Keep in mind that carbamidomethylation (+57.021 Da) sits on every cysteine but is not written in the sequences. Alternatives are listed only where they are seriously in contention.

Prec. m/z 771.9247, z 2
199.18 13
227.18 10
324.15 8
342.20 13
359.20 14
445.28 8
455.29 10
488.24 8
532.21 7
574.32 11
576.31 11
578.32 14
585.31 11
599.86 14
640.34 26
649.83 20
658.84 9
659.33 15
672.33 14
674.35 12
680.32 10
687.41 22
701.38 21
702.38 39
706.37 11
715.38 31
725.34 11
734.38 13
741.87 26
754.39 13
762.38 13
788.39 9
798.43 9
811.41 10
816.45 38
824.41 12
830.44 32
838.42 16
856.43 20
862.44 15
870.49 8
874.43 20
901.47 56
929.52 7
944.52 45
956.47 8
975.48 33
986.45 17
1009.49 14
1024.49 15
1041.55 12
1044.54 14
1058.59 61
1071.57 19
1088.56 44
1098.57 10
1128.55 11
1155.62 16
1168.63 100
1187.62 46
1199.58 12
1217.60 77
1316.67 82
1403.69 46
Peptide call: ILEENKELENALK
Confidence in the match: secure, 99%
Next best: none
Mods: none
Elemental formula: C67H115N17O24
Mass error: +3.1 ppm
Explained intensity: 30%
Cleavages seen: 8 of 12
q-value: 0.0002
Source protein: Prolyl endopeptidase FAP (FAP, Q12884)
Residues: 487-499
Observed mass: 1541.835 Da
Stretches of unproven order: N5-K6, N10-K13
Matched peaks:
199.18 13 a2+
227.18 10 b2+
324.15 8 n/a
342.20 13 n/a
359.20 14 n/a
445.28 8 y4+
455.29 10 n/a
488.24 8 n/a
532.21 7 n/a
574.32 11 y5+
576.31 11 n/a
578.32 14 n/a
585.31 11 y10-H2O++
599.86 14 n/a
640.34 26 n/a
649.83 20 y11-H2O++
658.84 9 y11++
659.33 15 n/a
672.33 14 n/a
674.35 12 n/a
680.32 10 n/a
687.41 22 y6+
701.38 21 n/a
702.38 39 n/a
706.37 11 y12-H2O++
715.38 31 y12++
725.34 11 n/a
734.38 13 n/a
741.87 26 n/a
754.39 13 n/a
762.38 13 n/a
788.39 9 n/a
798.43 9 y7-H2O+
811.41 10 n/a
816.45 38 y7+
824.41 12 n/a
830.44 32 n/a
838.42 16 n/a
856.43 20 b7+
862.44 15 n/a
870.49 8 n/a
874.43 20 n/a
901.47 56 n/a
929.52 7 n/a
944.52 45 n/a
956.47 8 n/a
975.48 33 n/a
986.45 17 n/a
1009.49 14 n/a
1024.49 15 n/a
1041.55 12 n/a
1044.54 14 n/a
1058.59 61 y9+
1071.57 19 n/a
1088.56 44 n/a
1098.57 10 b9+
1128.55 11 n/a
1155.62 16 n/a
1168.63 100 n/a
1187.62 46 y10+
1199.58 12 n/a
1217.60 77 n/a
1316.67 82 y11+
1403.69 46 n/a

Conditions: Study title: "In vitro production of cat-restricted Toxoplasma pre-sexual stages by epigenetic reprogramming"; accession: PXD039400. Organisms in this study: Homo sapiens and Toxoplasma gondii RH. Experimental condition: strain: RH AP2XII-1 mAID / AP2XI-2 mAID; material: infected human foreskin fibroblast cells; genotype: AP2XII-1 and AP2XI-2 conditional double knockdown (auxin-inducible degron); treatment: indole-3-acetic acid (AP2 depletion); time: 48 h; medium: DMEM with 10% fetal bovine serum. Peptides were generated by digestion with trypsin. Instrument = Q Exactive HF.